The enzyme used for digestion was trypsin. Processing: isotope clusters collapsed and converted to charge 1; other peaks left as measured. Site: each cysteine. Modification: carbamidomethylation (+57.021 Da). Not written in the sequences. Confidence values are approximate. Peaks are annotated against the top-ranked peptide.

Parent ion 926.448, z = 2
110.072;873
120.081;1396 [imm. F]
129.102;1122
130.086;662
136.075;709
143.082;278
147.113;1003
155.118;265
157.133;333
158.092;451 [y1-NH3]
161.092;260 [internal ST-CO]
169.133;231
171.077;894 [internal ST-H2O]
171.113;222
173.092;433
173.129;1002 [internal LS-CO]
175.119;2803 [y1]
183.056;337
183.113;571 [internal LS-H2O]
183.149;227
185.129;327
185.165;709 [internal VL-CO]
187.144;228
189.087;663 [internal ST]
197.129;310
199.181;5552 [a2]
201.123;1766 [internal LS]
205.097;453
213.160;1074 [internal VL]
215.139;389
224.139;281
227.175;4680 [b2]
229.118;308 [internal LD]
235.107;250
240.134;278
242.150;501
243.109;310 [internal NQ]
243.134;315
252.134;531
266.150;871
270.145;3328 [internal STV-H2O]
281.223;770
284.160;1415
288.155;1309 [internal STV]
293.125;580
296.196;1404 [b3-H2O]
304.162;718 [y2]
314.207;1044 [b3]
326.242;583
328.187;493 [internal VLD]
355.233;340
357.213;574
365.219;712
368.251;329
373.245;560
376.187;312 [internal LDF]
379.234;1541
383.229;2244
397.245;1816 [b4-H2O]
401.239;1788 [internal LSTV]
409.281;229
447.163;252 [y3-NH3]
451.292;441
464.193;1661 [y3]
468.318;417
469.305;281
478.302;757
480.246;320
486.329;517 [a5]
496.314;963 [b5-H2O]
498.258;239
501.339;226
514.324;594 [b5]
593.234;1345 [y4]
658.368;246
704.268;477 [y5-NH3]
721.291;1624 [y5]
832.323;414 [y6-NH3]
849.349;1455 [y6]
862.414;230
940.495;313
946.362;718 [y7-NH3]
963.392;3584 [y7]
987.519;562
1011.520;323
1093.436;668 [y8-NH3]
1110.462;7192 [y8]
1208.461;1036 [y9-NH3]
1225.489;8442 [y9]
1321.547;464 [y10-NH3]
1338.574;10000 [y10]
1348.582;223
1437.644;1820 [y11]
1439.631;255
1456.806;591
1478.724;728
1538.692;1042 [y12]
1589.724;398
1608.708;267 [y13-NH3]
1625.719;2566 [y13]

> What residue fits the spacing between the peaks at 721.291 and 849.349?
The difference is 128.058, which corresponds to glutamine (Q), residue mass 128.059.

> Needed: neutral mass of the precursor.
With 1.00728 as the proton mass, (m/z − 1.00728) × 2 = 1850.881 Da.

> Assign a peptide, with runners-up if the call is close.
  ILSTVLDFNQQECER (prob. 0.99)